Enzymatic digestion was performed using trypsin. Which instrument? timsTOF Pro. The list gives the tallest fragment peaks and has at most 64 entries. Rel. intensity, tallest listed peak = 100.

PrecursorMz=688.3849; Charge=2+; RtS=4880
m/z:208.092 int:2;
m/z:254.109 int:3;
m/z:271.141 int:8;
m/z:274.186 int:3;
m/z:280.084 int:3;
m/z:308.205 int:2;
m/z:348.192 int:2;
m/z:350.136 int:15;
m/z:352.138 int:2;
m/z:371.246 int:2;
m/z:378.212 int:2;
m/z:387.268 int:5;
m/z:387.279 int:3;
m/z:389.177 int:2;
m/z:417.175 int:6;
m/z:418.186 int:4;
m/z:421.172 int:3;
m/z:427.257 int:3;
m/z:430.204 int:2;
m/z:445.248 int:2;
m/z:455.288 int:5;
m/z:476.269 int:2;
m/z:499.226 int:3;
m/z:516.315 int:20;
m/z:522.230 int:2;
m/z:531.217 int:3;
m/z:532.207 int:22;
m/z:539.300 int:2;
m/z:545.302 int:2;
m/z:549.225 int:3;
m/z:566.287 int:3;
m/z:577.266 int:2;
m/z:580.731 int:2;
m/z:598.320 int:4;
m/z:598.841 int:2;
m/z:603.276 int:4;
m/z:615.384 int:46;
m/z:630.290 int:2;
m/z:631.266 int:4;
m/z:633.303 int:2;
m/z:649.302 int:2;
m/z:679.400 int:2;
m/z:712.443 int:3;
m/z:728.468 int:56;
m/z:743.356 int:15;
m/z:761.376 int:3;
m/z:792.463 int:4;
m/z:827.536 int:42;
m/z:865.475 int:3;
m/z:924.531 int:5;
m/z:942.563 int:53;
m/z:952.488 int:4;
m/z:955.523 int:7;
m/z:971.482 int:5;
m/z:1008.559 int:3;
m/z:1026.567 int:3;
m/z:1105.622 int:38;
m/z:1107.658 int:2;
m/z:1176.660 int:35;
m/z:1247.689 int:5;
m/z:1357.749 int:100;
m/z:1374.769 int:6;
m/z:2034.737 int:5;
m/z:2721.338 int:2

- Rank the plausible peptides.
  QAAYDVLVELVR
Est. probability: 0.99
Also possible: nothing close

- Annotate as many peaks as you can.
  274.19 [y2] | 387.27 [y3] | 516.32 [y4] | 615.38 [y5] | 728.47 [y6] | 827.54 [y7] | 942.56 [y8] | 1105.62 [y9] | 1176.66 [y10] | 1247.69 [y11] | 271.14 [b3] | 549.23 [b5] | 761.38 [b7] | 254.11 [b3-NH3] | 417.18 [b4-NH3] | 531.22 [b5-H2O] | 532.21 [b5-NH3] | 630.29 [b6-H2O] | 631.27 [b6-NH3] | 971.48 [b9-H2O] | 350.14 [int AYD] | 421.17 [int AAYD] | 427.26 [int DVLV] | 455.29 [int LVEL]